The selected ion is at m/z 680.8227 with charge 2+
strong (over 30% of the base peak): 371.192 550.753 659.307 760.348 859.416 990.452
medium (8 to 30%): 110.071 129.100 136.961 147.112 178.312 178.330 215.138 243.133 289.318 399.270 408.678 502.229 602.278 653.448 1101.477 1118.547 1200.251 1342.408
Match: IEQMVTGGPDDAK - 99%
PTMs: none
Matched intensity: 71%
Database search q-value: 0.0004
Identified fragments:
y1	147.11
y6	602.28
y7	659.31
y8	760.35
y9	859.42
y10	990.45
b2	243.13
b3	371.19
b4	502.23
y11-17	1101.48
y11-18^2	550.75
a2	215.14

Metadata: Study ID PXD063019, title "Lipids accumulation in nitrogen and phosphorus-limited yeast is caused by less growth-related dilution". The study's record names Yarrowia lipolytica and Rhodotorula toruloides. Recorded for this sample: strain: IFO0880; material: cells; method: label-free data-dependent acquisition, Orbitrap Fusion Lumos. For digestion, trypsin was used. Fragmentation method: HCD.